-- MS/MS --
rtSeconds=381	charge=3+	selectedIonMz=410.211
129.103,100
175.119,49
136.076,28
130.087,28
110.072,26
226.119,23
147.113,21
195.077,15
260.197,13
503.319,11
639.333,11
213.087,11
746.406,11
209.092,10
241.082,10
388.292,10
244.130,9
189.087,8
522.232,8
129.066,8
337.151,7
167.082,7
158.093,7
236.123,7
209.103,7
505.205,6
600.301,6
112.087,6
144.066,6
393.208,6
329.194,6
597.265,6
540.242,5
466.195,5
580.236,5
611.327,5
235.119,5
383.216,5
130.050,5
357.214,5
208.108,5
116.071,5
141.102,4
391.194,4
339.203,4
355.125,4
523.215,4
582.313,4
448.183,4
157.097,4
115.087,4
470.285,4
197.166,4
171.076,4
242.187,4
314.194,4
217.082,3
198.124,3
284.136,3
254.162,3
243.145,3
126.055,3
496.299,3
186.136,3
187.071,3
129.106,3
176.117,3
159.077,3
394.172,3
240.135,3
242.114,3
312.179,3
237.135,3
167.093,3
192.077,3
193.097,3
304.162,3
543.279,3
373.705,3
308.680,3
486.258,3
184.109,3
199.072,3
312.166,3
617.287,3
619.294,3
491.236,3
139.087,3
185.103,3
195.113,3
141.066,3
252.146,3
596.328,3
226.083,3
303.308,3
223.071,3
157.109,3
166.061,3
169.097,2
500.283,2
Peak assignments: 147.113 [y1], 260.197 [y2], 388.292 [y3], 503.319 [y4], 746.406 [y7], 373.705 [y7++], 241.082 [b2], 355.125 [b3], 242.114 [b4++], 540.242 [b5], 597.265 [b6], 129.103 [y1-H2O], 130.087 [y1-NH3], 242.187 [y2-H2O], 186.136 [y3-NH3++], 486.258 [y9-NH3++], 223.071 [b2-H2O], 466.195 [b4-NH3], 522.232 [b5-H2O], 523.215 [b5-NH3], 580.236 [b6-NH3], 213.087 [a2], 243.145 [internal KGG], 357.214 [internal DKL]
Shortlist: {"EE(-h2o)NKGGEDKLK": 0.55, "E(-h2o)ENKGGEDKLK": 0.35}
The peaks do not settle the modification site.
Source protein: 14-3-3 protein epsilon (Ywhae, P62259)
Protein's organism: Mus musculus
Observed mass: 1227.611 Da

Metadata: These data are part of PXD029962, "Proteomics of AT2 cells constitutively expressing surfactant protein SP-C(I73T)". The sample was obtained from Mus musculus. The sample: strain: C57BL/6J; material: isolated lung alveolar type 2 cells; genotype: Sftpc I73T knock-in with Emc3 deletion in AT2 cells (I73T/CreERT;Emc3 flox/flox). Cleaved with trypsin. Data were collected with HCD fragmentation on Q Exactive HF.